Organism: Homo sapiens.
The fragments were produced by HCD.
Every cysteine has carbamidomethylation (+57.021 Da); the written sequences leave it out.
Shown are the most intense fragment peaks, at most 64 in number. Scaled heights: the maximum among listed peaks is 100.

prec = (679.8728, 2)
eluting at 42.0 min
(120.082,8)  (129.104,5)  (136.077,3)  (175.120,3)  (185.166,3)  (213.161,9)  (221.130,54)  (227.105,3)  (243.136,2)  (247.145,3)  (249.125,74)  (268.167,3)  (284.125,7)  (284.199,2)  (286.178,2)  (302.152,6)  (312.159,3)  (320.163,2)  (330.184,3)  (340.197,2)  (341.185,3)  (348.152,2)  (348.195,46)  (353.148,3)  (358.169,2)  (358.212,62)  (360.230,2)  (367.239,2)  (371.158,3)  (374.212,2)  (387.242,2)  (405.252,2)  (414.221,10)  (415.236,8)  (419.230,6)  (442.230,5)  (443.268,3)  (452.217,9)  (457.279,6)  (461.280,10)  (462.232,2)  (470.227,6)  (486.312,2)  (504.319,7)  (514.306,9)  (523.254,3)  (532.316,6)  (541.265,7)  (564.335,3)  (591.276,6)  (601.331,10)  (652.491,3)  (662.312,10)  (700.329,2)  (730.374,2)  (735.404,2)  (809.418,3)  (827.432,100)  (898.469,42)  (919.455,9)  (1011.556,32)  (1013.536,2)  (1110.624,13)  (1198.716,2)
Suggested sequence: TFVLAPEGSVPNK (0.99)
PTMs: none
Calculated mass: 1357.7242 Da
Precursor mass error: +5.1 ppm
Backbone bonds with an ion: 8 of 12
Organism: Homo sapiens
Measured neutral mass: 1357.731 Da
Residues the ladder does not order: T1-F2, G8-S9, P11-K13
Fragment matches: 827.432 -> y8+, 249.125 -> b2+, 358.212 -> y3+, 221.130 -> a2+, 348.195 -> b3+, 898.469 -> y9+, 1011.556 -> y10+, 1110.624 -> y11+, 461.280 -> b4+, 414.221 -> y8++, 601.331 -> y6+, 514.306 -> b5-H2O+, 213.161 -> VL internal, 120.082 -> immonium F, 284.125 -> PEG internal, 504.319 -> a5+, 470.227 -> PEGSV internal, 532.316 -> b5+, 457.279 -> y4+, 129.104 -> y1-H2O+, 247.145 -> FV internal, 330.184 -> b3-H2O+, 371.158 -> PEGS internal, 809.418 -> y8-H2O+, 341.185 -> y3-NH3+, 227.105 -> PE internal, 185.166 -> VL-CO internal, 443.268 -> b4-H2O+, 360.230 -> FVL internal, 730.374 -> y7+, 284.199 -> VLA internal